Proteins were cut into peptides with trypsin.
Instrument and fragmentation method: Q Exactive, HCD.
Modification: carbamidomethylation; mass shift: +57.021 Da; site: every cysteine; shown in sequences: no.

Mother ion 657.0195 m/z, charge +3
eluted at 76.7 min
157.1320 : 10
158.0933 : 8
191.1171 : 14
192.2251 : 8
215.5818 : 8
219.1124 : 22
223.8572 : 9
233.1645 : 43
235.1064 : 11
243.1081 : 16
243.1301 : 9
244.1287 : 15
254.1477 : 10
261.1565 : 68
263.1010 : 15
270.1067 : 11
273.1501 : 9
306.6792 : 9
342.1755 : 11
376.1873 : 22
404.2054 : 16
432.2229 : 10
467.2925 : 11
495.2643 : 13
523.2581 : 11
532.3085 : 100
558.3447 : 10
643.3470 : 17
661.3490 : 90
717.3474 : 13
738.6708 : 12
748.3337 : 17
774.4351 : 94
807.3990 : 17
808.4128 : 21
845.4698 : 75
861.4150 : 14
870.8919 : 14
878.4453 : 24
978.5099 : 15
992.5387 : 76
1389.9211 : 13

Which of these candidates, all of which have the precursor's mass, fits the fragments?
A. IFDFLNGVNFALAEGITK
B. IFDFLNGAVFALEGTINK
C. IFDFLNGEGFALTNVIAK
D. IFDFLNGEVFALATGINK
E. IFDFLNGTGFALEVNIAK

(B)

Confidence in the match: confident
Annotated peaks: y5 532.3085, y7 774.4351, y6 661.3490, y9 992.5387, y8 845.4698, b2 261.1565, a2 233.1645, b8 878.4453, int(FA) 219.1124, b3 376.1873, y6-18 643.3470, b7 807.3990, int(NGA) 243.1081, int(FD) 263.1010, y2-17 244.1287, int(FA-28) 191.1171, b8-17 861.4150, int(NGAV) 342.1755, b4 523.2581, int(FD-28) 235.1064, int(FLNG) 432.2229